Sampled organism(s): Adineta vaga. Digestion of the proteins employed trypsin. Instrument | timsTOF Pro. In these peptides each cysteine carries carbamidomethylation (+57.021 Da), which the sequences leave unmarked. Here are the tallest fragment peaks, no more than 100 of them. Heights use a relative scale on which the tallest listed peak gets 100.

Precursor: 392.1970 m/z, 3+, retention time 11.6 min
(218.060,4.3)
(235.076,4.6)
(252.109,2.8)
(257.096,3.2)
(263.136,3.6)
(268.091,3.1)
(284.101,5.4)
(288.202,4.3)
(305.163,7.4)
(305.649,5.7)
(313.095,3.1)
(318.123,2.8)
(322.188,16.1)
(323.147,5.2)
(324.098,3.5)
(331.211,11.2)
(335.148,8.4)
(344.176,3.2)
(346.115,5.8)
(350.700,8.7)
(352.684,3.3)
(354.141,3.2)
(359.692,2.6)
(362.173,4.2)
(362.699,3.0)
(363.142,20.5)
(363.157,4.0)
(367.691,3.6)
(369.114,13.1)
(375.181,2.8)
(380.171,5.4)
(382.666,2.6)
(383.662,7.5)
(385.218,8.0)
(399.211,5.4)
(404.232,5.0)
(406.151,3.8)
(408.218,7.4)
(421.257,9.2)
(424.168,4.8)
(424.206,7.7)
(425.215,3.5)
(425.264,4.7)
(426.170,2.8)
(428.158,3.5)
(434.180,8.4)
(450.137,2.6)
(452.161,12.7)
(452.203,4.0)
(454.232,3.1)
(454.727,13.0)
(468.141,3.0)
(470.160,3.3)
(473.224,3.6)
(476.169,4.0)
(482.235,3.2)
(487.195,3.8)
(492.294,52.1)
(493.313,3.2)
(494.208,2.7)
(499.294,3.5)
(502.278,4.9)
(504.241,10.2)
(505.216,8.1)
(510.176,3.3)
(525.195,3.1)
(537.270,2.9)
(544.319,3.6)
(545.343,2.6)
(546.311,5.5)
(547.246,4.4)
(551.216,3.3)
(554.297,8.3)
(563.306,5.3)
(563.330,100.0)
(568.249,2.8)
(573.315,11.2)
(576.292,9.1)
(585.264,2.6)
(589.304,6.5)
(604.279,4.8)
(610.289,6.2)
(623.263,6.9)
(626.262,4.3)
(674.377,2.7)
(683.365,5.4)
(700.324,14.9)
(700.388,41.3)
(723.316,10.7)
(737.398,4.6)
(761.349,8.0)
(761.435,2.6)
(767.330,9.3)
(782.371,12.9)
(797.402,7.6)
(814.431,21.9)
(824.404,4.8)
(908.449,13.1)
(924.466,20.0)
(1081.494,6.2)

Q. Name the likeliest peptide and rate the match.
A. TMQNHAAVFR (99%)

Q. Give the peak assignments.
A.
ion	m/z
y2-NH3	305.163
y2	322.188
internal-NHA	323.147
y6++	350.700
internal-QNH	380.171
y7-NH3++	399.211
y3-NH3	404.232
y3	421.257
y4	492.294
y9++	537.270
y5-NH3	546.311
y5	563.330
y6-NH3	683.365
y6	700.388
y7-NH3	797.402
y7	814.431

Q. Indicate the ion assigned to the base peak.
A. That's y5 at m/z 563.330, in other words the last 5 residues (AAVFR), charge 1+.

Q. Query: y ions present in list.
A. y2, y3, y4, y5, y6, y7 and y9.

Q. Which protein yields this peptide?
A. Succinate dehydrogenase [ubiquinone] flavoprotein subunit, mitochondrial (OKA104_LOCUS24573, A0A819HZG4, Adineta steineri), residues 592 to 601 (other genes whose proteins hold it: 14).

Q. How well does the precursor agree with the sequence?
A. Expected m/z 392.1977; deviation -1.8 ppm.